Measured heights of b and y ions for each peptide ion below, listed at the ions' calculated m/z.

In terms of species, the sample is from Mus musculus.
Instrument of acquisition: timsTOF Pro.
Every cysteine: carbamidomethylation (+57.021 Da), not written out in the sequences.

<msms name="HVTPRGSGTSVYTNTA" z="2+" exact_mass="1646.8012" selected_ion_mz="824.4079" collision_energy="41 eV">
<MZ>305.146 569.257 648.358 792.411 980.491 1079.559</MZ>
<RelativeIntensity>88 38 13 99 41 100</RelativeIntensity>
<ann>"y3" "y5" "b6" "b8" "b10" "b11"</ann>
</msms>

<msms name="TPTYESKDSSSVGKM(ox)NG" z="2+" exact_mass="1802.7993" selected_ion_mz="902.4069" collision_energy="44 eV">
<MZ>337.118 463.219 465.213 522.234 592.261 621.302 679.293 708.334 795.367 807.388 882.399 922.415 997.425 1009.447</MZ>
<RelativeIntensity>47 74 47 100 47 43 50 11 62 65 60 59 22 22</RelativeIntensity>
<ann>"y3" "b4" "y4" "y5" "b5" "y6" "b6" "y7" "y8" "b7" "y9" "b8" "y10" "b9"</ann>
</msms>

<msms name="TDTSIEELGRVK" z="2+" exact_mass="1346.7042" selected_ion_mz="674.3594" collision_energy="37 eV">
<MZ>318.130 402.282 405.162 459.304 518.246 572.388 647.288 701.430 776.331 830.473 889.415 943.557 1030.589 1102.537</MZ>
<RelativeIntensity>70 15 16 38 27 45 26 39 28 100 5 69 25 34</RelativeIntensity>
<ann>"b3" "y3" "b4" "y4" "b5" "y5" "b6" "y6" "b7" "y7" "b8" "y8" "y9" "b10"</ann>
</msms>

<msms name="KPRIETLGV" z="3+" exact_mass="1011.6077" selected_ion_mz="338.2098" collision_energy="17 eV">
<MZ>363.219 382.256 389.239 419.761 442.764 495.340 518.282 624.383 631.366 725.430</MZ>
<RelativeIntensity>82 56 56 100 88 48 46 62 9 34</RelativeIntensity>
<ann>"b6++" "b3" "y4" "b7++" "y8++" "b4" "y5" "b5" "y6" "b6"</ann>
</msms>

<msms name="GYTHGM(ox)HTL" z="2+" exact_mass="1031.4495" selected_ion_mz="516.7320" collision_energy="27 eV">
<MZ>322.140 370.208 459.199 517.244 574.265 663.256 711.324 800.314 812.372</MZ>
<RelativeIntensity>49 9 40 100 90 25 89 10 97</RelativeIntensity>
<ann>"b3" "y3" "b4" "y4" "y5" "b6" "y6" "b7" "y7"</ann>
</msms>

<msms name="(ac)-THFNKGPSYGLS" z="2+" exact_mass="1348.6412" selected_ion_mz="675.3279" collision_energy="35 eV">
<MZ>428.193 526.251 542.236 623.304 670.331 680.325 727.352 808.420 824.405 911.437 922.463 1069.531 1074.500</MZ>
<RelativeIntensity>100 52 49 63 39 58 51 33 8 10 11 54 78</RelativeIntensity>
<ann>"b3" "y5" "b4" "y6" "b5" "y7" "b6" "y8" "b7" "b8" "y9" "y10" "b9"</ann>
</msms>

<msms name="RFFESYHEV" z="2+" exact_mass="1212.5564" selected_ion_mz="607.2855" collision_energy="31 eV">
<MZ>304.177 384.188 451.245 547.251 580.288 634.283 667.320 763.326 830.383 910.394 967.442</MZ>
<RelativeIntensity>32 57 42 42 34 22 86 22 100 30 56</RelativeIntensity>
<ann>"b2" "y3" "b3" "y4" "b4" "y5" "b5" "y6" "b6" "y7" "b7"</ann>
</msms>

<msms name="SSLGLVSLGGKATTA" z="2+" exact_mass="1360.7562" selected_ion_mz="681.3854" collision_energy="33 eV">
<MZ>345.177 363.187 458.261 491.282 548.304 557.329 605.325 644.361 718.409 757.445 805.441 814.467 871.488 904.510 999.583 1017.594 1070.620 1074.615</MZ>
<RelativeIntensity>31 42 100 39 12 69 48 40 44 11 45 6 27 89 13 30 32 10</RelativeIntensity>
<ann>"b4" "y4" "b5" "y5" "y6" "b6" "y7" "b7" "y8" "b8" "y9" "b9" "b10" "y10" "b11" "y11" "b12" "y12"</ann>
</msms>

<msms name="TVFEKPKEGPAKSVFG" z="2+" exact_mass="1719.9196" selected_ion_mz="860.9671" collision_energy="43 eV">
<MZ>348.192 477.234 537.303 605.329 608.340 702.382 705.393 762.414 891.457 959.520</MZ>
<RelativeIntensity>41 63 28 70 44 52 69 65 22 100</RelativeIntensity>
<ann>"b3" "b4" "y5" "b5" "y6" "b6" "y7" "y8" "y9" "b8"</ann>
</msms>

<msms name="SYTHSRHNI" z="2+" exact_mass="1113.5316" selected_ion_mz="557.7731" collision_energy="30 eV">
<MZ>352.150 383.204 489.209 539.305 576.241 626.337 732.342 763.396 864.443 869.401 983.444 1027.507</MZ>
<RelativeIntensity>27 45 15 25 12 100 38 94 58 35 18 3</RelativeIntensity>
<ann>"b3" "y3" "b4" "y4" "b5" "y5" "b6" "y6" "y7" "b7" "b8" "y8"</ann>
</msms>